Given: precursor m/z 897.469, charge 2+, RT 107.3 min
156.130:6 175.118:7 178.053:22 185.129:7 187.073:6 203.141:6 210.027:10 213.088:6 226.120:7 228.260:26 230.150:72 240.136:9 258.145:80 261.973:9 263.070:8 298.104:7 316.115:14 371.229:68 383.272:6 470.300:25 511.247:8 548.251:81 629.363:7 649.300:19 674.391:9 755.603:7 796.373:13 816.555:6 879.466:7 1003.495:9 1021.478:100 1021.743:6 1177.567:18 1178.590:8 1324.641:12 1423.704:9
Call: [Carbamidomethyl]-SIIVFGVPGAFTPGC[Carbamidomethyl]SK (0.75)
Peak annotations: internal PGA 226.120, a2 230.150, b2-H2O 240.136, b2 258.145, b3 371.229, b4 470.300, y10++ 511.247, y5 548.251, y6 649.300, b6 674.391, y7 796.373, y10 1021.478, y12 1177.567, y13 1324.641, y14 1423.704

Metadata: The biological material was derived from Temnothorax nylanderi. The study asks how the cestode Anomotaenia brevis changes its ant intermediate host Temnothorax nylanderi, which lives longer and changes behaviour and colour when infected. Haemolymph proteomes of infected ants and uninfected ants were compared to find parasite-secreted proteins and shifts in host proteins. The digestion used trypsin. Mass spectrometer: Q Exactive HF. Fragmentation method: HCD.